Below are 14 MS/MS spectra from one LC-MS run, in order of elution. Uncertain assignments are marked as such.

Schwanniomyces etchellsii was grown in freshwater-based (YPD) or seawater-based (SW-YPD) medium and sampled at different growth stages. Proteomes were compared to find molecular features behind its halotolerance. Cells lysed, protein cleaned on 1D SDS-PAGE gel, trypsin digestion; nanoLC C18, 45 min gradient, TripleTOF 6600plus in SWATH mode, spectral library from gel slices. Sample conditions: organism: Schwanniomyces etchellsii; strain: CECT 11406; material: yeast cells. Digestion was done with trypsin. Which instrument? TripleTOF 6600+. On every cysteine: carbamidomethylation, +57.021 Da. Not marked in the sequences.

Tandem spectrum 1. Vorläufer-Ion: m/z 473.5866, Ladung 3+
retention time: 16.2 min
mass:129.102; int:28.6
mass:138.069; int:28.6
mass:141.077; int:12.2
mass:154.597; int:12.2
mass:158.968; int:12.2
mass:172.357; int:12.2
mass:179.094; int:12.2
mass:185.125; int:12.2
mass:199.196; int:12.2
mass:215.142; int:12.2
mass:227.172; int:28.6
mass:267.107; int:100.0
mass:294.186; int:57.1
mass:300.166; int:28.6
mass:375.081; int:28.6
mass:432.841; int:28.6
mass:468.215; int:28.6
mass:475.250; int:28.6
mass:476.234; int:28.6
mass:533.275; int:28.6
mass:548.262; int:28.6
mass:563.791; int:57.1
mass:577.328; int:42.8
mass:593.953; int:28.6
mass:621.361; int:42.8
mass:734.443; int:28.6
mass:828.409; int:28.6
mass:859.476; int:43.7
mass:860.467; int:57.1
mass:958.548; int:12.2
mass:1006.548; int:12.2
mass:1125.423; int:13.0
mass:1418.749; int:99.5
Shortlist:
1. HEPPSHILVDFK (confidence 0.90)
Calculated mass: 1417.7354 Da | Matched intensity: 36% | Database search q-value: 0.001
Assignments:
- 267.107: b2
- 1418.749: parent
- 294.186: y2
- 621.361: y5
- 129.102: y1-H2O
- 734.443: y6
- 958.548: y8

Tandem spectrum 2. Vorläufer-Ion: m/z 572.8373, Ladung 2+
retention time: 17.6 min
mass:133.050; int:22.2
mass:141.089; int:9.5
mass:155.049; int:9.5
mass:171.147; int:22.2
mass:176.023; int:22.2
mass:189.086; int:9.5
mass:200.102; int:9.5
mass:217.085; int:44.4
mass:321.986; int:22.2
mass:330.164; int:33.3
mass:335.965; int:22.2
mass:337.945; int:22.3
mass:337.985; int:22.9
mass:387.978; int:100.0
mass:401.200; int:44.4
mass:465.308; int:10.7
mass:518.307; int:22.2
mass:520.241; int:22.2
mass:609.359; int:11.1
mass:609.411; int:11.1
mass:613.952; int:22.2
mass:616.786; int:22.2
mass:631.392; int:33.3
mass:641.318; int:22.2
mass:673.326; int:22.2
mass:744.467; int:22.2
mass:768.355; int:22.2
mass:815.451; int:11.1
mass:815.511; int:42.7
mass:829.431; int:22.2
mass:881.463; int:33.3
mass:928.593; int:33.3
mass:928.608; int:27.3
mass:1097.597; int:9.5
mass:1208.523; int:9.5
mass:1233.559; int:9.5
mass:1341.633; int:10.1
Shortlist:
1. ESLALAEKRK (confidence 0.85)
Calculated mass: 1143.6612 Da | Matched intensity: 30% | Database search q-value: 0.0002
Assignments:
- 217.085: b2
- 401.200: b4
- 815.511: y7
- 330.164: b3
- 631.392: y5
- 928.593: y8
- 744.467: y6
- 189.086: a2

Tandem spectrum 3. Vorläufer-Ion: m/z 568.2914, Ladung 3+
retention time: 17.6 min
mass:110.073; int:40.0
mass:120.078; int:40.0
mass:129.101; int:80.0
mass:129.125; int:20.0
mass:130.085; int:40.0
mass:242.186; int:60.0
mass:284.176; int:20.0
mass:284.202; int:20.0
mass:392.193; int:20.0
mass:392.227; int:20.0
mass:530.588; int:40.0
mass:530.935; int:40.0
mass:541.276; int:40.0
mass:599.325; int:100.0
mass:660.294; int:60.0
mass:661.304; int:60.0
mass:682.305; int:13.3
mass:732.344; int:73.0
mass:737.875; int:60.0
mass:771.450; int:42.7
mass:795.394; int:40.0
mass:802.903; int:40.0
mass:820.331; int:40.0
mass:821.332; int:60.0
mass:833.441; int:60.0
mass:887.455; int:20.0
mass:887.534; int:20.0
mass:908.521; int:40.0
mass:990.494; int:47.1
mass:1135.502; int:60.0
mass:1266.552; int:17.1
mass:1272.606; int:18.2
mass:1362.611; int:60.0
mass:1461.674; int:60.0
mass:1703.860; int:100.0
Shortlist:
1. LKVEVSNLCNDFHK (confidence 0.90)
Calculated mass: 1701.8508 Da | Matched intensity: 29% | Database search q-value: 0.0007
Assignments:
- 129.101: y1-H2O
- 242.186: b2
- 1362.611: y11
- 1461.674: y12
- 110.073: immonium H
- 130.085: y1-NH3
- 795.394: y13²⁺
- 820.331: y6
- 284.176: y2
- 1272.606: b11

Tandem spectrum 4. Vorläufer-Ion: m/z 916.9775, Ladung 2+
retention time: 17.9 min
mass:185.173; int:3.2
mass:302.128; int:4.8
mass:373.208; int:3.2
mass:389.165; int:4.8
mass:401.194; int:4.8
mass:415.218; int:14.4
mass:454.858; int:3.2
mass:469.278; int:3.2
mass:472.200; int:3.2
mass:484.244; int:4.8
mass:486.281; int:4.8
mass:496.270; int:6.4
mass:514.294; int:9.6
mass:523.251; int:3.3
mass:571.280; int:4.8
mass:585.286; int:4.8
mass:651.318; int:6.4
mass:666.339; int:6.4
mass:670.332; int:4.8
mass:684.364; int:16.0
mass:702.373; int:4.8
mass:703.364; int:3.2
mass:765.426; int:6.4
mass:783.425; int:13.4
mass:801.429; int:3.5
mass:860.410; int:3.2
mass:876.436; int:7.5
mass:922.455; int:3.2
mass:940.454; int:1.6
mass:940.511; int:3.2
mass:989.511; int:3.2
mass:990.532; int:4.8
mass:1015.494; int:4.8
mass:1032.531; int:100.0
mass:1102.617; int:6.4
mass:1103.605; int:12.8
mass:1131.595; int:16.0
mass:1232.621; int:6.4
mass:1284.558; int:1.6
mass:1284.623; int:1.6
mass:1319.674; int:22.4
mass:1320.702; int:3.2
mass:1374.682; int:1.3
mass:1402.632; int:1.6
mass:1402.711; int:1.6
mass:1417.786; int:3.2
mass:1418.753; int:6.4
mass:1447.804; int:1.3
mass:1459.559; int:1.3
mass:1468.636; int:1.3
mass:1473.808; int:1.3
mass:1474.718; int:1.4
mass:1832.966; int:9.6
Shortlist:
1. IVSDVSTVPNGIQYQGR (confidence 0.90)
Calculated mass: 1831.9428 Da | Matched intensity: 64% | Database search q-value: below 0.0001
Assignments:
- 1032.531: y9
- 1319.674: y12
- 1131.595: y10
- 684.364: b7-H2O
- 415.218: b4
- 783.425: b8-H2O
- 514.294: b5
- 1832.966: parent
- 496.270: b5-H2O
- 651.318: y5
- 1232.621: y11
- 1418.753: y13
- 389.165: int(SDVS)
- 702.373: b7
- 1015.494: y9-NH3
- 801.429: b8

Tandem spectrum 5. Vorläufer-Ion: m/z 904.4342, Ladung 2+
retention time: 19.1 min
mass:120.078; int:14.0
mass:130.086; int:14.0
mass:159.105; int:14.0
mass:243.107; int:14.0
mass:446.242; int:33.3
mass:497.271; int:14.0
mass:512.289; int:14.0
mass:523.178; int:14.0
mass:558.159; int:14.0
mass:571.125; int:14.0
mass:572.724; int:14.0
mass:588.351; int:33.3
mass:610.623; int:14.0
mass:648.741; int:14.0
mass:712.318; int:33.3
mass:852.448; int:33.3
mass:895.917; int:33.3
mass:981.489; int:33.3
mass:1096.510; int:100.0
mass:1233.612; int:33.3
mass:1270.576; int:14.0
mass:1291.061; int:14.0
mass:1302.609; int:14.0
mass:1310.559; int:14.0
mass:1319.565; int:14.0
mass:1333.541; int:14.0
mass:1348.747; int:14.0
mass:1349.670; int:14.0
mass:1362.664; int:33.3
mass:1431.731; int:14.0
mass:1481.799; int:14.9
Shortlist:
1. FGQLEHDEYTLSNVR (confidence 0.90)
Calculated mass: 1806.8537 Da | Matched intensity: 42% | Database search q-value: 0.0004
Assignments:
- 1096.510: y9
- 446.242: b4
- 588.351: y5
- 852.448: y7
- 895.917: parent-NH3²⁺
- 981.489: y8
- 120.078: immonium F

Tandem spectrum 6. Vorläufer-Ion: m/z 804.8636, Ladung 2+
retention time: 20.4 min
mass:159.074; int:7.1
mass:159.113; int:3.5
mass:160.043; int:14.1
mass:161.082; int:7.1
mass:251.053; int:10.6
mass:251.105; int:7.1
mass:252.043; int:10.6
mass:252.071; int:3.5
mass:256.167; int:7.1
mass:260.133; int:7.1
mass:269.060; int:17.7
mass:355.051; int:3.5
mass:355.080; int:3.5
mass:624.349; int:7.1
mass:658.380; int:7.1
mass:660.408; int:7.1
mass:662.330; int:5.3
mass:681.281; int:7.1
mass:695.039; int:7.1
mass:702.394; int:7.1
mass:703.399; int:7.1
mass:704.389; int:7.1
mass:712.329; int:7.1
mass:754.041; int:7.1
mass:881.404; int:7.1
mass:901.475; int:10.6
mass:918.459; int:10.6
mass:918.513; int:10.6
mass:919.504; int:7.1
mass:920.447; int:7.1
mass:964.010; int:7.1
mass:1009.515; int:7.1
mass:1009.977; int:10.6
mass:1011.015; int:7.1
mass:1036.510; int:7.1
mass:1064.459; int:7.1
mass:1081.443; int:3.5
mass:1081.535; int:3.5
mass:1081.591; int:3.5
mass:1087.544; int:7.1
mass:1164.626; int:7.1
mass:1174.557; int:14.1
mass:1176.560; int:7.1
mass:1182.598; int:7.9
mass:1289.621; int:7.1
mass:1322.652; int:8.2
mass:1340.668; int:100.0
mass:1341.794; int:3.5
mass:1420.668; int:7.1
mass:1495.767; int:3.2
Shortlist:
1. STMDSWENPSEVVK (confidence 0.90)
Calculated mass: 1607.7137 Da | Matched intensity: 12% | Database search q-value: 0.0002
Assignments:
- 1174.557: y10
- 901.475: y8
- 658.380: y6
- 1087.544: y9
- 1289.621: y11
- 1420.668: y12

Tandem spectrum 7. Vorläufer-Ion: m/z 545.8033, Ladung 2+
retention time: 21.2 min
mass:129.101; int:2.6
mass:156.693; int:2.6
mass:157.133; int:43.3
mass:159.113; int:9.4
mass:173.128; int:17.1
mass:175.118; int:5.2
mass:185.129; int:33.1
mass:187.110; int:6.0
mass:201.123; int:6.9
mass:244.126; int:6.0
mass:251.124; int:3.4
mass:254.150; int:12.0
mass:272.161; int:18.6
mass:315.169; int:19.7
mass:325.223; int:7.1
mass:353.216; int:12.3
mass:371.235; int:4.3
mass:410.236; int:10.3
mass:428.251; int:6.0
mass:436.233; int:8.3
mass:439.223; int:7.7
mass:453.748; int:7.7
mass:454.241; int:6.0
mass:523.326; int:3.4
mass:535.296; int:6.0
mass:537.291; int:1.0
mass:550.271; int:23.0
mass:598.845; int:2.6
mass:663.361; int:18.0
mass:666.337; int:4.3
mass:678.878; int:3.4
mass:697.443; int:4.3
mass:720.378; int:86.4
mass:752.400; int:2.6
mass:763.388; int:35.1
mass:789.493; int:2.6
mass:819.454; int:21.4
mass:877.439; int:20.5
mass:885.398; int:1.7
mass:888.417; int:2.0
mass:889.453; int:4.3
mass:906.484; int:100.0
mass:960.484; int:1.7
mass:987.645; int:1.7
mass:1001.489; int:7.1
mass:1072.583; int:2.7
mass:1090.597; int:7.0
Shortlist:
1. AISVGINGFGR (confidence 0.99)
Calculated mass: 1089.5931 Da | Matched intensity: 75% | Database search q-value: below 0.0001
Assignments:
- 906.484: y9
- 720.378: y7
- 157.133: a2
- 185.129: b2
- 550.271: y5
- 819.454: y8
- 272.161: b3
- 663.361: y6
- 173.128: int(IS-CO)
- 353.216: b4-H2O
- 254.150: b3-H2O
- 410.236: b5-H2O
- 159.113: int(SV-CO)
- 436.233: y4
- 453.748: y9²⁺
- 1090.597: parent
- 201.123: int(IS)
- 187.110: int(SV)
- 428.251: b5
- 175.118: y1
- 371.235: b4
- 889.453: y9-NH3
- 523.326: b6-H2O
- 537.291: parent-NH3²⁺

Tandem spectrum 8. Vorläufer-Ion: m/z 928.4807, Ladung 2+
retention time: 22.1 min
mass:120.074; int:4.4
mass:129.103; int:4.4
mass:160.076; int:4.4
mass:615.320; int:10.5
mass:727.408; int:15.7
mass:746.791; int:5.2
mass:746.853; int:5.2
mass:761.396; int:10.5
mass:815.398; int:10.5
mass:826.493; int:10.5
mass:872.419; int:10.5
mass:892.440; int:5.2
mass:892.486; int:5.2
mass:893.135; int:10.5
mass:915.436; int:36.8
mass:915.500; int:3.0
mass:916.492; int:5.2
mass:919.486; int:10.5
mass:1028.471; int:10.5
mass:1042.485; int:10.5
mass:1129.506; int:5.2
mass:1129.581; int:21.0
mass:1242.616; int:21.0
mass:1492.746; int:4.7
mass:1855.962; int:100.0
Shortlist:
1. ILYSHLVDPEESLQGR (confidence 0.90)
Calculated mass: 1854.9476 Da | Matched intensity: 31% | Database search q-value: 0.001
Assignments:
- 915.436: y8
- 1242.616: y11
- 727.408: b6
- 815.398: y14²⁺
- 826.493: b7
- 919.486: parent-H2O²⁺

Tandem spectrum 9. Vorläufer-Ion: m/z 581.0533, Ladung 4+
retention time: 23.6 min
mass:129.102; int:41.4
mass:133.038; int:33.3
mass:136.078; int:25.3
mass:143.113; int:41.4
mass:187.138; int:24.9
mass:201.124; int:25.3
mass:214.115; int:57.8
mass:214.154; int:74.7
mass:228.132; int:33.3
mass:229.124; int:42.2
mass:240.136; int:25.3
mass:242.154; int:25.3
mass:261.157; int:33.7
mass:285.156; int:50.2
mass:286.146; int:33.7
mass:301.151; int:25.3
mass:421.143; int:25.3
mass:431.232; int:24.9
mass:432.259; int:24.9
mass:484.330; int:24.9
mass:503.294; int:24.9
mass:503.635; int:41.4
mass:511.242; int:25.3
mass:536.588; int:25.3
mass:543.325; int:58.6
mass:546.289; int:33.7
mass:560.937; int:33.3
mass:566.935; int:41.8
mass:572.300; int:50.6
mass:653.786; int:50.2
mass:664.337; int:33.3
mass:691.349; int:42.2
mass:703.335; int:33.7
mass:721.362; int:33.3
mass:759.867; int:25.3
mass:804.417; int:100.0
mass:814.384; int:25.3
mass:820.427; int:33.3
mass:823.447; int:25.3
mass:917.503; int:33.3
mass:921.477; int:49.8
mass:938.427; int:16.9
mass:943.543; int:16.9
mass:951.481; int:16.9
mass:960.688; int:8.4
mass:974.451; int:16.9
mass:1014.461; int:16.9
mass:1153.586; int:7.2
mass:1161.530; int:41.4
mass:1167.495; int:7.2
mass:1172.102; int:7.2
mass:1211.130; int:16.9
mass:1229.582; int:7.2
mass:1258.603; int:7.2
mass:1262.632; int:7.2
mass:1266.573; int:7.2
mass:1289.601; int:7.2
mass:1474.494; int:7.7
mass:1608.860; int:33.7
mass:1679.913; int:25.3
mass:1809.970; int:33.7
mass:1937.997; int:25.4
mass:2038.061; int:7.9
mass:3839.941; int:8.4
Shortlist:
1. VNAVEEANFFKEDGKVLHFK (confidence 0.90)
Calculated mass: 2320.1852 Da | Matched intensity: 16% | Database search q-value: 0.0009
Assignments:
- 214.115: b2
- 285.156: b3
- 129.102: y1-H2O
- 1608.860: y13
- 1937.997: y16
- 1679.913: y14
- 431.232: y3
- 943.543: y8
- 974.451: b9

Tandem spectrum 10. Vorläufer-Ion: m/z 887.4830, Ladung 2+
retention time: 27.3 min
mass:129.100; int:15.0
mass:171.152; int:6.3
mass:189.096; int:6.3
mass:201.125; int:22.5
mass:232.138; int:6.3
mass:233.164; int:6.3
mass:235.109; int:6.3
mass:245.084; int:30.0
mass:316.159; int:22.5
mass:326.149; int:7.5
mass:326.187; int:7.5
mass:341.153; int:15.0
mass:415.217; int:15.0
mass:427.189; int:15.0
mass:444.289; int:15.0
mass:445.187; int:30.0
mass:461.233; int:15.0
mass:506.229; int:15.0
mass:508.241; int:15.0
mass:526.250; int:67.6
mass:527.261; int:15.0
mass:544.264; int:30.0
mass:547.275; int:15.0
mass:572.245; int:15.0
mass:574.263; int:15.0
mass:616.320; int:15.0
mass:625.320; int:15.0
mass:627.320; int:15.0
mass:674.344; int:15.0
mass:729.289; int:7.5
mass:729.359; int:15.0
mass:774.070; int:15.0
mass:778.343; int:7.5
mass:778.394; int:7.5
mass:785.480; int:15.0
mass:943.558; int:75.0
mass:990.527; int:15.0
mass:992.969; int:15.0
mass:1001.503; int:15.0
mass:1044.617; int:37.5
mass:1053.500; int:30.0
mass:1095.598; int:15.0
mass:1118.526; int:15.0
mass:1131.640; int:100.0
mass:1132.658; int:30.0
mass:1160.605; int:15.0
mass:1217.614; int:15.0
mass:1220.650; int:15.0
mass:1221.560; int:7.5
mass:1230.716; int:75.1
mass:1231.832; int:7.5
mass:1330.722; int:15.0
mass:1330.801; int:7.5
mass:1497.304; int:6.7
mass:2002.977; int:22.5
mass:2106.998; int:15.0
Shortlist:
1. TVDEVVSTGTDIIIVGR (confidence 0.99)
Calculated mass: 1772.9520 Da | Matched intensity: 47% | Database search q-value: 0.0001
Assignments:
- 1131.640: y11
- 1230.716: y12
- 943.558: y9
- 526.250: b5-H2O
- 1044.617: y10
- 445.187: b4
- 544.264: b5
- 201.125: b2
- 415.217: int(EVVS)
- 427.189: b4-H2O
- 444.289: y4
- 625.320: b6-H2O
- 785.480: y7
- 232.138: y2

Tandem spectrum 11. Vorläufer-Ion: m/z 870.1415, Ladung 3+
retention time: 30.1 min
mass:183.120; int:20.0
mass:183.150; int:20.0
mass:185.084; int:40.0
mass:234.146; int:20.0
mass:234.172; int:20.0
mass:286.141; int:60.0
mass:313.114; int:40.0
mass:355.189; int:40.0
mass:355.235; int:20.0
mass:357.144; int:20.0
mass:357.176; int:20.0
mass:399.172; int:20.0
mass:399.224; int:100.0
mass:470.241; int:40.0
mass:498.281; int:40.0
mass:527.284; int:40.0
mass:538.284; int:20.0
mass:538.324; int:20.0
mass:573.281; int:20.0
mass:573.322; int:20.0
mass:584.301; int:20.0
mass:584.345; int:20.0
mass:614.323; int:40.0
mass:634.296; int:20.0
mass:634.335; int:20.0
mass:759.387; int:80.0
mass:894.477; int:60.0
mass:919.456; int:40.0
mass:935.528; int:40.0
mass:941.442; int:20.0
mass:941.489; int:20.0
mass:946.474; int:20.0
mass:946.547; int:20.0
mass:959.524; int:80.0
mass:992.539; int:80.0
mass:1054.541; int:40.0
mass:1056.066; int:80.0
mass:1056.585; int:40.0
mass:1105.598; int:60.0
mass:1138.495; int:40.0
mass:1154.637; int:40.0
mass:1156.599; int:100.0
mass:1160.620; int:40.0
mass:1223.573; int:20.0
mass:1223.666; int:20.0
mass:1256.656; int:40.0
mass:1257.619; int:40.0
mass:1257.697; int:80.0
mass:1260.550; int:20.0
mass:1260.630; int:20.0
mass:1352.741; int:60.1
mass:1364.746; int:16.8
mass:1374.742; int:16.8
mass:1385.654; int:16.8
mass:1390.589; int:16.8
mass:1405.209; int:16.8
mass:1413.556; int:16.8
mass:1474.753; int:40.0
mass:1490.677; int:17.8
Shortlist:
1. VADLVQLEGEGKLPSLSLPAEEVSK (confidence 0.90)
Calculated mass: 2607.4007 Da | Matched intensity: 25% | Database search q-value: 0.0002
Assignments:
- 399.224: b4
- 759.387: y7
- 1056.066: y20²⁺
- 1352.741: b13
- 286.141: b3
- 1105.598: y21²⁺
- 1054.541: b10
- 234.146: y2
- 941.489: y9-H2O

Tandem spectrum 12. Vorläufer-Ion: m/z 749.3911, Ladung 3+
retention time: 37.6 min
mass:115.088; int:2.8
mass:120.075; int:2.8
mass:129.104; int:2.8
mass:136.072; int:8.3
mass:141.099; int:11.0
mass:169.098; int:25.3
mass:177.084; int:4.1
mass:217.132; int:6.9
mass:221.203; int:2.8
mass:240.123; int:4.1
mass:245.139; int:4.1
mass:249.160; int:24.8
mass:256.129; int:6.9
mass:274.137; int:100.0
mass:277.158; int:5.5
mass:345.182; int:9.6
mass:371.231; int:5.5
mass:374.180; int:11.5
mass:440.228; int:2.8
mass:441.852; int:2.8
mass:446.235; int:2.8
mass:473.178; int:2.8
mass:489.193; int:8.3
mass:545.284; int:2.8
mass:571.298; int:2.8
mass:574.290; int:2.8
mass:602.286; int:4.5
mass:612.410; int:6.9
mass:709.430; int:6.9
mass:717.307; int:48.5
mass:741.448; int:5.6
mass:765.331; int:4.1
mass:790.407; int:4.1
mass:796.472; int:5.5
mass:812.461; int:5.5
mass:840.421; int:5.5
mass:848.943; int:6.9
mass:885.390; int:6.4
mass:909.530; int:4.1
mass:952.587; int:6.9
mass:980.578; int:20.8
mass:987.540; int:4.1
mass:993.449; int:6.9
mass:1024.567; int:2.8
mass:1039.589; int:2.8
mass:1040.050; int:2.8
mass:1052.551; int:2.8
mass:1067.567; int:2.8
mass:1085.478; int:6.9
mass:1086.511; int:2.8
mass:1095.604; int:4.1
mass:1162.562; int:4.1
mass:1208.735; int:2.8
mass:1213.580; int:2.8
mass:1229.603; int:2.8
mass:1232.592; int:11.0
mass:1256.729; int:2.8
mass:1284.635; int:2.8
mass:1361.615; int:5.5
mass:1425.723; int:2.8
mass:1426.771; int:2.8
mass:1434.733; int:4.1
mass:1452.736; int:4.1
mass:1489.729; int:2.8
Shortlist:
1. LYPFEDLDPAAEKIVSLAPAS (confidence 0.99)
Calculated mass: 2245.1518 Da | Matched intensity: 49% | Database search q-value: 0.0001
Assignments:
- 274.137: y3
- 717.307: int(PFEDLD)
- 249.160: a2
- 1232.592: b11
- 345.182: y4
- 489.193: int(PFED)
- 256.129: y3-H2O
- 993.449: b8
- 1361.615: b12
- 277.158: b2
- 177.084: y2
- 765.331: b6
- 790.407: y16-NH3²⁺
- 545.284: y6
- 1489.729: b13

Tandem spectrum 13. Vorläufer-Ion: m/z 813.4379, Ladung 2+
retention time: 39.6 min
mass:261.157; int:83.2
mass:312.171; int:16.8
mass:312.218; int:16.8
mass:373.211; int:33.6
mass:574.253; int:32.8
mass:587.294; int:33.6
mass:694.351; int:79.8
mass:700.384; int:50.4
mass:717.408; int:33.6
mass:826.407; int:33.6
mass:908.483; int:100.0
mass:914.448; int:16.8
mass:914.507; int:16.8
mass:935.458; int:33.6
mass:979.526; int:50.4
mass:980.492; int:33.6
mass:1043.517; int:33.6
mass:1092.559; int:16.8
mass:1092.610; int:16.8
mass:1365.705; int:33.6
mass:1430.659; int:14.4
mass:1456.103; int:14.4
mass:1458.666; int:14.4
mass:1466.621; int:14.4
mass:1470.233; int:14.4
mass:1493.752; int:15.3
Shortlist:
1. IFSWLATLYGGELR (confidence 0.90)
Calculated mass: 1624.8613 Da | Matched intensity: 50% | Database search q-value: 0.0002
Assignments:
- 908.483: y8
- 261.157: b2
- 694.351: y6
- 700.384: b6-H2O
- 979.526: y9
- 1365.705: y12
- 914.507: b8-H2O
- 1092.610: y10

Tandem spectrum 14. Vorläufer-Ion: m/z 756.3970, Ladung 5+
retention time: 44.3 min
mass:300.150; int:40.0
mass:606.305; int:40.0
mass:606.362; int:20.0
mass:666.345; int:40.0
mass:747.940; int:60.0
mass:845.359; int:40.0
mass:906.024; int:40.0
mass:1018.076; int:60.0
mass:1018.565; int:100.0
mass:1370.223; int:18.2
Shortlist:
1. ISSNEADQLGDITTLANPQSVEGIIKEFSLQFGKK (confidence 0.60)
Assignments:
- 747.940: y13²⁺
- 1018.076: y18²⁺
- 845.359: b8